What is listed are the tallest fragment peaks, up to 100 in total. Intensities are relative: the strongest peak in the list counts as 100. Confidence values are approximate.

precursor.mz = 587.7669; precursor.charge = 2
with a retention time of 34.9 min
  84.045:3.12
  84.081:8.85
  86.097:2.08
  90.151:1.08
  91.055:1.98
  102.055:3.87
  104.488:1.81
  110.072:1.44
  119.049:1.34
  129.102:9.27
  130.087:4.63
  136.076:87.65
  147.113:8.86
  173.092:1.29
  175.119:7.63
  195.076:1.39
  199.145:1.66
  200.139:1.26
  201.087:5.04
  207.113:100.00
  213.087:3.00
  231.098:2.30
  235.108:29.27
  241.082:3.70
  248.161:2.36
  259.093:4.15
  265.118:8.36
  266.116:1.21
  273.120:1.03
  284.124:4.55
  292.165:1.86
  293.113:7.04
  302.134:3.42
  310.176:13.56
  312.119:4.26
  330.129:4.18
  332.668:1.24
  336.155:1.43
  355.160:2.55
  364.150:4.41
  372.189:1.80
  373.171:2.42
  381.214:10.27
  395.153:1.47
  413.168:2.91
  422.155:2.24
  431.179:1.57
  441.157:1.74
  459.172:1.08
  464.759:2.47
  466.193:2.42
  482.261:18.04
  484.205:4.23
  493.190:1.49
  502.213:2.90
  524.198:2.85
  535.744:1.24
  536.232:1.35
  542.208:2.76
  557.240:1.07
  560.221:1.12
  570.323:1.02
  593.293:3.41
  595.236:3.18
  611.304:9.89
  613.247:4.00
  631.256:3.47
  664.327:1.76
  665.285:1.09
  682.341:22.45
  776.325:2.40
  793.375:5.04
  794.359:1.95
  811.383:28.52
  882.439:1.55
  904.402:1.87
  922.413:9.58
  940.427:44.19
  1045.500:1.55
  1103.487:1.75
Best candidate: AYEEAETAYK - high
PTMs: none
Monoisotopic mass: 1173.5190 Da
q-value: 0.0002
Source protein: Tetratricopeptide repeat domain protein (PBR_2596, D8DYV1)
Position in protein: 319-328
Taxon: Segatella baroniae
Precursor neutral mass: 1173.519 Da
Ions assigned:
84.045 immonium E-H2O
84.081 immonium K-NH3
102.055 immonium E
129.102 y1-H2O
130.087 y1-NH3
136.076 immonium Y
147.113 y1
173.092 int(TA)
201.087 int(EA)
207.113 a2
213.087 int(ET-H2O)
231.098 int(ET)
235.108 b2
241.082 int(EE-H2O)
259.093 int(EE)
265.118 int(YE-CO)
284.124 int(AET-H2O)
292.165 y2-H2O
293.113 int(YE)
302.134 int(AET)
310.176 y2
312.119 int(EEA-H2O)
330.129 int(EEA)
332.668 y6-H2O++
336.155 a3
364.150 b3
373.171 int(AETA)
381.214 y3
422.155 int(YEE)
431.179 int(EAET)
459.172 int(EEAE)
482.261 y4
493.190 b4
593.293 y5-H2O
611.304 y5
664.327 y6-H2O
682.341 y6
793.375 y7-H2O
794.359 y7-NH3
811.383 y7
922.413 y8-H2O
940.427 y8
1103.487 y9

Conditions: The sample was sourced from Segatella baroniae B14. Experimental condition: strain: B14; material: cells; medium: M2-B. The proteins had been digested by trypsin. Setup: Q Exactive HF, HCD.